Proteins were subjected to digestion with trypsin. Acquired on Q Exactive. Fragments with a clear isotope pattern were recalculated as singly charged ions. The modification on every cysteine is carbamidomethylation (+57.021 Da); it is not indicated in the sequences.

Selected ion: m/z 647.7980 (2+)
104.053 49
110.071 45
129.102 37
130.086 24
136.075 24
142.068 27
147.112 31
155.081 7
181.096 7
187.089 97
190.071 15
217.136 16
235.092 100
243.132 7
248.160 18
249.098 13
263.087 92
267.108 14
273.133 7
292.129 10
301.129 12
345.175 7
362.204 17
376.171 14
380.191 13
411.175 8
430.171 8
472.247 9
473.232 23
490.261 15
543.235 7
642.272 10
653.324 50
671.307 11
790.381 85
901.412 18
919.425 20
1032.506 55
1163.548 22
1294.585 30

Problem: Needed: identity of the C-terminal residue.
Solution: Lysine, i.e. K.

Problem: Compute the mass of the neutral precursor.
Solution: The neutral mass is 1293.581 Da, from (m/z − 1.00728) × 2.

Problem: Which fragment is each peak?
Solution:
m/z 147.112: y1
m/z 248.160: y2
m/z 362.204: y3
m/z 490.261: y4
m/z 653.324: y5
m/z 790.381: y6
m/z 919.425: y7
m/z 1032.506: y8
m/z 1163.548: y9
m/z 263.087: b2
m/z 376.171: b3
m/z 642.272: b5
m/z 129.102: y1-H2O
m/z 130.086: y1-NH3
m/z 345.175: y3-NH3
m/z 472.247: y4-H2O
m/z 473.232: y4-NH3
m/z 901.412: y7-H2O
m/z 235.092: a2
m/z 1294.585: precursor
m/z 243.132: internal-LE
m/z 249.098: internal-EH-H2O
m/z 267.108: internal-EH
m/z 273.133: internal-HY-CO
m/z 292.129: internal-YQ
m/z 301.129: internal-HY
m/z 380.191: internal-LEH
m/z 430.171: internal-EHY
m/z 104.053: M immonium
m/z 110.071: H immonium
m/z 136.075: Y immonium

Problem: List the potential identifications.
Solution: MMLEHYQNTK (confident, 99%)

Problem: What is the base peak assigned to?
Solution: m/z 235.092 is identified as a2, representing the first 2 residues (MM), charge 1+, minus CO.

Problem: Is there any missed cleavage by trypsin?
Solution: None were missed.

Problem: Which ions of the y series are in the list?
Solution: y1, y2, y3, y4, y5, y6, y7, y8 and y9.